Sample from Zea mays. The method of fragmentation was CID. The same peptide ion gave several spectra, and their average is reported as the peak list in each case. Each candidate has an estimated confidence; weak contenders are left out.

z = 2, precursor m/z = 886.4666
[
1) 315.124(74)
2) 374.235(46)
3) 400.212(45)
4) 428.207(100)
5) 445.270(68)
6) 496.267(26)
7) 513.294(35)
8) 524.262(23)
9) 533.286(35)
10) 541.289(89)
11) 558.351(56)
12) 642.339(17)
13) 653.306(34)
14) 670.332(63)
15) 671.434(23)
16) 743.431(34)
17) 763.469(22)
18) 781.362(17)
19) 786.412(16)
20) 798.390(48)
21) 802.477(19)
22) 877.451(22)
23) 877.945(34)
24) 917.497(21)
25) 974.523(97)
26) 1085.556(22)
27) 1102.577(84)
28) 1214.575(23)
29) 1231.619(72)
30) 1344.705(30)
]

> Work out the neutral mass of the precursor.
The neutral mass is 1770.919 Da, from (m/z − 1.00728) × 2.

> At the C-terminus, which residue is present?
Lysine, i.e. K.

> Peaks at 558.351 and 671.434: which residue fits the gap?
Observed difference: 113.083. Matching residue: leucine or isoleucine (L/I). Residue mass: 113.084.

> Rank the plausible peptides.
AENLLEQGDMILAINK
Confidence: 99%

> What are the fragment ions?
374.235 [y3 +INK], 445.270 [y4 +A], 558.351 [y5 +L], 671.434 [y6 +I], 802.477 [y7 +M], 917.497 [y8 +D], 974.523 [y9 +G], 1102.577 [y10 +Q], 1231.619 [y11 +E], 1344.705 [y12 +L], 786.412 [y14 2+ +NL], 315.124 [b3 +AEN], 428.207 [b4 +L], 541.289 [b5 +L], 670.332 [b6 +E], 798.390 [b7 +Q], 1214.575 [b11], 1085.556 [y10-NH3], 524.262 [b5-NH3], 653.306 [b6-NH3], 781.362 [b7-NH3], 400.212 [a4], 513.294 [a5], 642.339 [a6], 877.451 [precursor-H2O 2+], 877.945 [precursor-NH3 2+]